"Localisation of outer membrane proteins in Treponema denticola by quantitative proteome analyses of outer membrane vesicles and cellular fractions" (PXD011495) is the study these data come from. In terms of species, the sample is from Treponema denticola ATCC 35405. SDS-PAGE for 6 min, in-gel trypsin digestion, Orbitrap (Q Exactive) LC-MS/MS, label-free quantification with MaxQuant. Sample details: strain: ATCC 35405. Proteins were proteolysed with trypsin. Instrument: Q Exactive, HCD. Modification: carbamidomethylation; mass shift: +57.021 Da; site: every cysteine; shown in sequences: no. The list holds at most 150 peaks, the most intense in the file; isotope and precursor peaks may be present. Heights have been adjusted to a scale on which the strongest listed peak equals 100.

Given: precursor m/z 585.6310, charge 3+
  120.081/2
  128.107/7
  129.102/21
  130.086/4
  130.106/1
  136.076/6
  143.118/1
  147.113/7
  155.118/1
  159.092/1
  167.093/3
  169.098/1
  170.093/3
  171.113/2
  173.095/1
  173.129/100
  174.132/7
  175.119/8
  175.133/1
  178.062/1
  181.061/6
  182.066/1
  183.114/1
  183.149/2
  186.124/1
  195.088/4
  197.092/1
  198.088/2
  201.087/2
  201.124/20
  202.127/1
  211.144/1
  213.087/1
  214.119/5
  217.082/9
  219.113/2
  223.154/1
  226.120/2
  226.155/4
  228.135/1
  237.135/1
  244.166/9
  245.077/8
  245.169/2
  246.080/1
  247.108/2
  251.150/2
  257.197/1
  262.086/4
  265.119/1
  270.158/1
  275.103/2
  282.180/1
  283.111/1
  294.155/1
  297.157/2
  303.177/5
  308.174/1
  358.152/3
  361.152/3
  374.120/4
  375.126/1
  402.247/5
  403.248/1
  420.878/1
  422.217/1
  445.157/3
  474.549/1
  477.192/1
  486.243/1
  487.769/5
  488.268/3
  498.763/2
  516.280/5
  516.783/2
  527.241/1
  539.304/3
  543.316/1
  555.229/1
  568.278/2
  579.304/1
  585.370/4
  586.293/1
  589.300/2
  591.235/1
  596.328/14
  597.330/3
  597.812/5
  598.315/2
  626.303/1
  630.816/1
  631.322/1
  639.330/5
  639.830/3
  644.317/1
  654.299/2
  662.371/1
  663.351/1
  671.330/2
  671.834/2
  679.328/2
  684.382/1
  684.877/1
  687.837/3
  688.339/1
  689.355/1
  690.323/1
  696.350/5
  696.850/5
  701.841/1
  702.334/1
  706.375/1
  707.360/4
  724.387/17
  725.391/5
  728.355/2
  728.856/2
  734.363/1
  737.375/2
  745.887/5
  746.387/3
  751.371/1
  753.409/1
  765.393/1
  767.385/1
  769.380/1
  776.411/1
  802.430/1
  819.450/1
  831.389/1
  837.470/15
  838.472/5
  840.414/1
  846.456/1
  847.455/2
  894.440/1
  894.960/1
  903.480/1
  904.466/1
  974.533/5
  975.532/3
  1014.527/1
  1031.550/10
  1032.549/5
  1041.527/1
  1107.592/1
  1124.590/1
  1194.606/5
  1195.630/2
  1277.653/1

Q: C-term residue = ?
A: Arginine, R.

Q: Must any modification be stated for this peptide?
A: Yes, the peptide has oxidation on M5.

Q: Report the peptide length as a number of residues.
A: Number of residues: 15.

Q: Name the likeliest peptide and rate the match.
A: SIVNM[Oxidation]YGHLQGHVQR
Conf.: confident
Next best: none close

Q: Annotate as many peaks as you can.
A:
- immonium Y, 136.076
- int GH-28, 167.093
- a2, 173.129
- a2 isotope, 174.132
- y1, 175.119
- b2-18, 183.114
- int VN-28, 186.124
- int GH, 195.088
- b2, 201.124
- b2 isotope, 202.127
- int VN, 214.119
- int HL-28, 223.154
- int VQ, 228.135
- int HV, 237.135
- int HL, 251.150
- int NM[Oxidation], 262.086
- y4^2, 270.158
- b3-18, 282.180
- int GHV, 294.155
- y2, 303.177
- int GHL, 308.174
- int YGH, 358.152
- int VNM[Oxidation], 361.152
- y3, 402.247
- y3 isotope, 403.248
- int QGHV, 422.217
- y8^2, 487.769
- y8^2 isotope, 488.268
- y9^2, 516.280
- y9^2 isotope, 516.783
- y4, 539.304
- y5-17, 579.304
- y10-17^2, 589.300
- y5, 596.328
- y5 isotope, 597.330
- y10^2, 597.812
- y10^2 isotope, 598.315
- y11-64^2, 639.330
- y11-64^2 isotope, 639.830
- y11^2, 671.330
- y11^2 isotope, 671.834
- y12-64^2, 696.350
- y12-64^2 isotope, 696.850
- y6-17, 707.360
- y6, 724.387
- y6 isotope, 725.391
- y12^2, 728.355
- y12^2 isotope, 728.856
- y7, 837.470
- y7 isotope, 838.472
- y8, 974.533
- y8 isotope, 975.532
- y9-17, 1014.527
- y9, 1031.550
- y9 isotope, 1032.549
- y10, 1194.606
- y11-64, 1277.653

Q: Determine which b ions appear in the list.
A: b2.

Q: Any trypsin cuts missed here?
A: None were missed.

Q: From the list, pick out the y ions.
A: y1, y2, y3, y4, y5, y6, y7, y8, y9, y10, y11 and y12.